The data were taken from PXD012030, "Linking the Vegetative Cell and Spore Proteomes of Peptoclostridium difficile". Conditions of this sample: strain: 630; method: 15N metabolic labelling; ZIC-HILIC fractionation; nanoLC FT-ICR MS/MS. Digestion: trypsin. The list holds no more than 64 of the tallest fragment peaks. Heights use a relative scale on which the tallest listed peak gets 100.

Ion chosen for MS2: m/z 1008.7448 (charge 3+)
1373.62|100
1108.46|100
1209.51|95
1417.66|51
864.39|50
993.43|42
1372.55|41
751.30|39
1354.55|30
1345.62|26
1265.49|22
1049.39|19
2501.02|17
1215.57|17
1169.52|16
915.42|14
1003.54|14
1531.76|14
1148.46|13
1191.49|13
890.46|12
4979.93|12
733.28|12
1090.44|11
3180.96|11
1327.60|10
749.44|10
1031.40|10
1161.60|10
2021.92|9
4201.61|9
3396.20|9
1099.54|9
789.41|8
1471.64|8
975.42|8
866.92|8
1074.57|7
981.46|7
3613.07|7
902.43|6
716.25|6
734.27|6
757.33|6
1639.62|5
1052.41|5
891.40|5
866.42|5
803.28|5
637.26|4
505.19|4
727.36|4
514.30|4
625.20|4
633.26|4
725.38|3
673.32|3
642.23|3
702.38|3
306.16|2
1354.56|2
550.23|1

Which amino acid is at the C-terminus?
R = arginine.

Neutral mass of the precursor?
Take the m/z, subtract 1.00728, multiply what remains by 3, and you get 3023.213 Da.

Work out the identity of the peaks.
306.16 is y2 | 550.23 is y4 | 637.26 is y5 | 751.30 is y6 | 864.39 is y7 | 993.43 is y8 | 1108.46 is y9 | 1209.51 is y10 | 1471.64 is y12 | 505.19 is b4 | 733.28 is b6 | 1052.41 is b9 | 734.27 is y6-NH3 | 975.42 is y8-H2O | 1090.44 is y9-H2O | 1191.49 is y10-H2O | 1354.56 is y11-H2O | 716.25 is b6-NH3 | 803.28 is b7-NH3

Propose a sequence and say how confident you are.
#1 MMNQPMSTMNEEEVYTDEINSEDMR (99%)

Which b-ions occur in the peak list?
b4, b6 and b9.

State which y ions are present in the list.
y2, y4, y5, y6, y7, y8, y9, y10 and y12.

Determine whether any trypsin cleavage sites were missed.
Missed sites: 0.

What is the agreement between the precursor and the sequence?
Compared with the calculated m/z (1008.7394), the error amounts to +5.4 ppm.